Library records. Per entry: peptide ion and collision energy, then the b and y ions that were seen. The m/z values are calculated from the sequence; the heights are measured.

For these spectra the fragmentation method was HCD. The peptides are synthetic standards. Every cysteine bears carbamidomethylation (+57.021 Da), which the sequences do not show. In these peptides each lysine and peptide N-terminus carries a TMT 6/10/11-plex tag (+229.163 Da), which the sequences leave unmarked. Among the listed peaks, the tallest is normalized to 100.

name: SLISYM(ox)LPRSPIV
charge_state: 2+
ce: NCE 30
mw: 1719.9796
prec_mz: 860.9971
mz: [317.20, 328.22, 430.29, 543.37, 630.40, 653.87, 668.41, 697.39, 781.49, 793.47, 802.46, 940.50, 1053.59, 1178.62]
intensity: [58, 15, 82, 100, 48, 21, 64, 25, 20, 23, 37, 24, 31, 34]
ion: ["b1", "y3", "b2", "b3", "b4", "b9^2+", "y6", "b10^2+", "y7", "b5", "b12^2+", "b6", "b7", "y10"]

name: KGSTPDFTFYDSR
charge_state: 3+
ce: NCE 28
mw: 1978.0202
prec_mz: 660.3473
mz: [175.12, 262.15, 294.22, 322.73, 366.24, 416.77, 522.81, 540.24, 574.26, 596.34, 646.87, 687.31, 720.40, 788.36, 801.93, 832.53, 859.45, 902.96, 935.43, 1147.51]
intensity: [4, 100, 2, 1, 5, 17, 38, 1, 2, 8, 16, 2, 9, 2, 3, 2, 60, 2, 6, 4]
ion: ["y1", "y2", "b1^2+", "b2^2+", "b3^2+", "b4^2+", "b6^2+", "y4", "y9^2+", "b7^2+", "b8^2+", "y5", "b9^2+", "y6", "b10^2+", "b4", "b11^2+", "b12^2+", "y7", "y9"]

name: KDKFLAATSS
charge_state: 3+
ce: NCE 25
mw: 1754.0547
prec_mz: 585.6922
mz: [106.05, 193.08, 294.13, 294.22, 351.73, 365.17, 530.36, 549.29, 603.89, 660.44, 695.95, 731.47, 782.00, 825.51, 1053.61, 1168.64]
intensity: [10, 71, 24, 14, 100, 10, 14, 5, 19, 43, 57, 95, 76, 19, 19, 5]
ion: ["y1", "y2", "y3", "b1^2+", "b2^2+", "y4", "b3^2+", "y6", "b4^2+", "b5^2+", "b6^2+", "b7^2+", "b8^2+", "b9^2+", "y8", "y9"]

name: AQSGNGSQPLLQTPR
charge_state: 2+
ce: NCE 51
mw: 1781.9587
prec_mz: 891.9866
mz: [175.12, 272.17, 301.21, 373.22, 429.27, 501.28, 516.30, 573.32, 614.36, 687.36, 744.38, 824.50, 831.42, 959.47]
intensity: [61, 42, 100, 5, 71, 5, 32, 28, 3, 34, 30, 4, 26, 17]
ion: ["y1", "y2", "b1", "y3", "b2", "y4", "b3", "b4", "y5", "b5", "b6", "y7", "b7", "b8"]

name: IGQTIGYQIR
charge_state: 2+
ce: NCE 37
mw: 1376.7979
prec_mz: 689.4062
mz: [175.12, 288.20, 343.25, 400.28, 416.26, 528.33, 579.32, 629.38, 636.35, 742.47, 749.43, 799.49, 850.48, 962.55, 978.54, 1035.56, 1090.61]
intensity: [73, 8, 46, 15, 5, 27, 5, 52, 19, 31, 16, 71, 18, 35, 13, 100, 33]
ion: ["y1", "y2", "b1", "b2", "y3", "b3", "y4", "b4", "y5", "b5", "y6", "b6", "y7", "b7", "y8", "y9", "b8"]

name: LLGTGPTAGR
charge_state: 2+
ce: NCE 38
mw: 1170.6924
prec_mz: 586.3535
mz: [175.12, 232.14, 303.18, 343.25, 404.23, 456.34, 501.28, 513.36, 558.30, 614.41, 659.35, 671.43, 716.37, 829.45, 869.53, 940.57]
intensity: [55, 6, 10, 100, 4, 39, 14, 24, 26, 36, 14, 74, 68, 95, 21, 13]
ion: ["y1", "y2", "y3", "b1", "y4", "b2", "y5", "b3", "y6", "b4", "y7", "b5", "y8", "y9", "b7", "b8"]

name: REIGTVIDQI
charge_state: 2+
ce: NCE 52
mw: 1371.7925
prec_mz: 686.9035
mz: [132.10, 386.27, 393.74, 443.27, 515.31, 557.33, 628.40, 685.42, 786.47, 885.54, 1113.65]
intensity: [61, 100, 81, 19, 52, 10, 16, 58, 90, 19, 6]
ion: ["y1", "b1", "b5^2+", "b6^2+", "b2", "b8^2+", "b3", "b4", "b5", "b6", "b8"]